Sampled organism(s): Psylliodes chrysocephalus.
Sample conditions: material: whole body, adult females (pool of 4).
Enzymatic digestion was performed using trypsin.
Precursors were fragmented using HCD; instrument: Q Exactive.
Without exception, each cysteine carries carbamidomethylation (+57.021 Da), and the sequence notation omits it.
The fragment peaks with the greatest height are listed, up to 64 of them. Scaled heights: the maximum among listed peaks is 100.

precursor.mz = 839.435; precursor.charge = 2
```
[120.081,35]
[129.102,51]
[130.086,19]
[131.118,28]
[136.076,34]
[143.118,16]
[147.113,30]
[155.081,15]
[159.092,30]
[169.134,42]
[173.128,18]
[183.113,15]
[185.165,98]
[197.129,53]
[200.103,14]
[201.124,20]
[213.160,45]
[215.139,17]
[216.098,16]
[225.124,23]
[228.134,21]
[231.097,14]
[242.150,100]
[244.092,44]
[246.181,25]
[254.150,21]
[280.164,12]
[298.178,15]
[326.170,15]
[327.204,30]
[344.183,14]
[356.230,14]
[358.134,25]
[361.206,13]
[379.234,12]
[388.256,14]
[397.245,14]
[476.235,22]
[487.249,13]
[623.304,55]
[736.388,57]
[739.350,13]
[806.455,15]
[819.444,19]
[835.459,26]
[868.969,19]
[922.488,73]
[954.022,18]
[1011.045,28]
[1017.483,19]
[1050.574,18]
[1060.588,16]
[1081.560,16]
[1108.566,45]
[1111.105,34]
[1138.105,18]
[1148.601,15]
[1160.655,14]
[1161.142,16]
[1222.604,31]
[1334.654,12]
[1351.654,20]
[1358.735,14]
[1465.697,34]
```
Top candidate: VINENWSVIFDDVK, 90%
Modifications: none
Formula: C77H116N18O24
Monoisotopic mass: 1676.8410 Da
Bonds covered: 12 of 13
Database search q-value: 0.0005
Residues the ladder does not order: V1-I2
Assignments:
147.113,y1
246.181,y2
361.206,y3
476.235,y4
623.304,y5
736.388,y6
835.459,y7
922.488,y8
1108.566,y9
1222.604,y10
1351.654,y11
1465.697,y12
213.160,b2
327.204,b3
129.102,y1-H2O
130.086,y1-NH3
344.183,y3-NH3
185.165,a2
216.098,int(NE-CO)
228.134,int(IN)
244.092,int(NE)
358.134,int(NEN)
120.081,imm(F)
159.092,imm(W)